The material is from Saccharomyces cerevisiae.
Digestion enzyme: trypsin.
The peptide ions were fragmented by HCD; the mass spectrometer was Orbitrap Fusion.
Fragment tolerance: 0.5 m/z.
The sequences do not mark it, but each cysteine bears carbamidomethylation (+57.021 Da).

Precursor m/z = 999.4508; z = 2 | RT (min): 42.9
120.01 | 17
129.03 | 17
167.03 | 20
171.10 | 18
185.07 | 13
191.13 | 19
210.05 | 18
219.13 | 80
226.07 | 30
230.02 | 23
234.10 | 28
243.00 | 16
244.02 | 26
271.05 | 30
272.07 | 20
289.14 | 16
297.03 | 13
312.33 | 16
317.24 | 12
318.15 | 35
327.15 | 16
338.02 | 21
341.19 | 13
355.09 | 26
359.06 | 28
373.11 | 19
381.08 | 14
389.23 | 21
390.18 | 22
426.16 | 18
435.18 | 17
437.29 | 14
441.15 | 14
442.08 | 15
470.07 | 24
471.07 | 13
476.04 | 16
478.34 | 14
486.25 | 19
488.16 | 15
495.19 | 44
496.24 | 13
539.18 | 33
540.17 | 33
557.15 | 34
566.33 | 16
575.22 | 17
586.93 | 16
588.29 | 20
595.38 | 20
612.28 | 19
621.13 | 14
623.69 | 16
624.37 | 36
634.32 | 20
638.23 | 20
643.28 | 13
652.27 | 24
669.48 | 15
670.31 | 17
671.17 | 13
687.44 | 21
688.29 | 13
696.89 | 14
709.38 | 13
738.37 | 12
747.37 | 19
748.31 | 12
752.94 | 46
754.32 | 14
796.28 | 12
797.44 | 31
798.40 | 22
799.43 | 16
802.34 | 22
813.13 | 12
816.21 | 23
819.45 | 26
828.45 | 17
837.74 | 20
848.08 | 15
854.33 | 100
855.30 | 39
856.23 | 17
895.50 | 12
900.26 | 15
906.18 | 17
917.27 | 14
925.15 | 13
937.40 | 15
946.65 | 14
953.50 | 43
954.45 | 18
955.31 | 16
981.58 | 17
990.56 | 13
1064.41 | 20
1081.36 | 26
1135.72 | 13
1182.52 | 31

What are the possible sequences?
ENEDSLQTQVTEENFSK
How sure: 99%

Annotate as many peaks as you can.
mz,ion
120.01,immonium F
129.03,y1-18
226.07,b2-18
234.10,y2
244.02,b2
355.09,b3-18
373.11,b3
381.08,y3
470.07,b4-18
488.16,b4
495.19,y4
496.24,y4 iso1
557.15,b5-18
575.22,b5
624.37,y5
670.31,b6-18
816.21,b7
854.33,y7
855.30,y7 iso1
900.26,b8-17
917.27,b8
953.50,y8
954.45,y8 iso1
990.56,precursor-18^2
1064.41,y9-17
1081.36,y9
1182.52,y10

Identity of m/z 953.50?
At m/z 953.50 the ion is y8, which denotes the last 8 residues (VTEENFSK), charge 1+.

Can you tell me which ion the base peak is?
m/z 854.33 is y7: the last 7 residues (TEENFSK), charge 1+.